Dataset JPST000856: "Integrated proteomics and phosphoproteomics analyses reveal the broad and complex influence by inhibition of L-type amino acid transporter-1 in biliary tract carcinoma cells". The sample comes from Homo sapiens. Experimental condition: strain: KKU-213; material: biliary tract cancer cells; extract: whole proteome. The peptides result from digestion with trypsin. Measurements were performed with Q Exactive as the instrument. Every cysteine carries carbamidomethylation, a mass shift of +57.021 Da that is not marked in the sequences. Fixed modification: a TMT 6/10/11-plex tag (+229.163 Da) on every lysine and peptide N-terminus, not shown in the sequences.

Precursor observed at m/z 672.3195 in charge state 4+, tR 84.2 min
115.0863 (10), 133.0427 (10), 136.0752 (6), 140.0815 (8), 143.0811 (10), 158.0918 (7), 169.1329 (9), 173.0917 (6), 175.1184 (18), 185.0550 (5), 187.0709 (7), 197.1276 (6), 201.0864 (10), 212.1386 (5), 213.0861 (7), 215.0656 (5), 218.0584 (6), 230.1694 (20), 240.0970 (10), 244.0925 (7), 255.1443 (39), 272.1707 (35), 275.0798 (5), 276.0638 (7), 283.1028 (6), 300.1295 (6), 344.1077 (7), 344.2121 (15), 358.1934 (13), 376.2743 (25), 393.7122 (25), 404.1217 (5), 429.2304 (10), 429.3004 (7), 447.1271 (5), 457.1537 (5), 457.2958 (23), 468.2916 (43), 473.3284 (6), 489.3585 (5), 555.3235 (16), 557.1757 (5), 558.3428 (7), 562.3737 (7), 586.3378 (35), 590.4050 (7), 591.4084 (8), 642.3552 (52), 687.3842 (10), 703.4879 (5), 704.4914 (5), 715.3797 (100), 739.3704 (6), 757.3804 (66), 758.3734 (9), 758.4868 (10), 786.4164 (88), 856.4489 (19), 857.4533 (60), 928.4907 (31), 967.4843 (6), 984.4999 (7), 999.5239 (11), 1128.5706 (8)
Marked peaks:
175.1184 y1 +R
272.1707 y2 +P
468.2916 y4 +PV
555.3235 y5 +S
642.3552 y6 +S
757.3804 y7 +D
856.4489 y8 +V
984.4999 y9 +Q
344.2121 b1 +N
457.2958 b2 +L
586.3378 b3 +E
715.3797 b4 +E
786.4164 b5 +A
857.4533 b6 +A
928.4907 b7 +A
999.5239 b8 +A
1128.5706 b9 +E
158.0918 y1-NH3
255.1443 y2-NH3
739.3704 y7-H2O
967.4843 y9-NH3
429.3004 a2
558.3428 a3
687.3842 a4
115.0863 int(AA-CO)
143.0811 int(AA)
169.1329 int(PV-CO)
173.0917 int(EA-CO)
197.1276 int(PV)
201.0864 int(EA)
218.0584 int(GC)
244.0925 int(DQ)
275.0798 int(GGC)
276.0638 int(CD)
300.1295 int(QGGG)
404.1217 int(CDQ)
133.0427 Imm-C(cam)
230.1694 cleaved tag
Putative peptide: NLEEAAAAEQGGGCDQVDSSPVPR
Probability: 99%
Monoisotopic mass: 2685.2503 Da | Precursor error: -0.5 ppm | Intensity explained: 79% | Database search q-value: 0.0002 | Source protein: Inner nuclear membrane protein Man1 (LEMD3, Q9Y2U8) | Neutral mass: 2685.249 Da | Residues whose order the peaks leave open: Q10-D15, P21-V22